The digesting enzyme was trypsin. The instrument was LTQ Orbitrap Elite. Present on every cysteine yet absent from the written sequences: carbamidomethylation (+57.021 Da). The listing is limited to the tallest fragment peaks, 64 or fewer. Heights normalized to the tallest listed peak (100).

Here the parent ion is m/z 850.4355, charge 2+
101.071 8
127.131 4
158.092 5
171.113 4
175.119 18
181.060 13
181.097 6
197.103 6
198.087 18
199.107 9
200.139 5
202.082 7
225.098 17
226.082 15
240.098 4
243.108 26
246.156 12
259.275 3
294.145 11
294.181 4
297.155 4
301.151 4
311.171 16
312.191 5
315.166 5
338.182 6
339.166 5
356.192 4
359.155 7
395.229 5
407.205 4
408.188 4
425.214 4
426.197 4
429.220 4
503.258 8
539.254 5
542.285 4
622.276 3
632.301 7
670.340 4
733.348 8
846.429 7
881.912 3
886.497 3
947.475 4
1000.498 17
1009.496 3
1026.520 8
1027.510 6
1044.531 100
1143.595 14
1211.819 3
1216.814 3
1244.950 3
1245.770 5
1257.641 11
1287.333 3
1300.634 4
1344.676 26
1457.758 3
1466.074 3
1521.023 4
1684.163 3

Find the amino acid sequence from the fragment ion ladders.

Precursor (2+) at m/z 850.4355: neutral mass 1698.856 Da.

y series, C-terminal end first, starting from the mass of water plus a proton (19.018):
y1 175.119: +156.101 = R
y2 246.156: +71.037 = A
y4 503.258: +257.102 = possibly A + W, or C(+57.02) + P, or E + Q
y5 632.301: +129.043 = E
y6 733.348: +101.047 = T
y7 846.429: +113.081 = L/I
y8 947.475: +101.046 = T
y9 1044.531: +97.056 = P
y10 1143.595: +99.064 = V
y11 1257.641: +114.046 = N
y12 1344.676: +87.035 = S
y13 1457.758: +113.082 = L/I
From the last y ion to the whole peptide (MH+): 242.11 = possibly N + Q

b ions: N-terminus first, starting mass one proton (1.007):
b2 243.108: +242.101 = possibly N + Q
b3 356.192: +113.084 = L/I

Putting the steps together: <242.101>LSNVPTLTE<257.102>AR. This is not a full sequence. L stands for leucine or isoleucine, which have the same mass.

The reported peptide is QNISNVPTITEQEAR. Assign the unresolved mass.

QN accounts for the 242.101 gap (calc. 242.102).
QE accounts for the 257.102 gap (calc. 257.101).
Its calculated mass is 1698.854 Da, and the precursor gives 1698.856.

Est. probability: 99%
Annotation: 1044.531 y(9) | 1344.676 y(12) | 243.108 b(2) | 175.119 y(1) | 225.098 b(2)-H2O | 311.171 NVP internal | 226.082 b(2)-NH3 | 1143.595 y(10) | 246.156 y(2) | 1257.641 y(11) | 199.107 PT internal | 503.258 y(4) | 733.348 y(6) | 1026.520 y(9)-H2O | 101.071 a(1) | 202.082 SN internal | 359.155 TEQ internal | 846.429 y(7) | 632.301 y(5) | 1027.510 y(9)-NH3 | 181.097 PT-H2O internal | 338.182 b(3)-H2O | 158.092 y(1)-NH3 | 339.166 b(3)-NH3 | 315.166 NIS internal | 312.191 PTI internal | 539.254 b(5)-H2O | 301.151 SNV internal | 947.475 y(8) | 171.113 PT-CO internal | 297.155 NIS-H2O internal | 356.192 b(3) | 425.214 b(4)-H2O | 670.340 PTITEQ internal | 294.181 PTI-H2O internal | 542.285 PTITE internal | 426.197 b(4)-NH3 | 1457.758 y(13)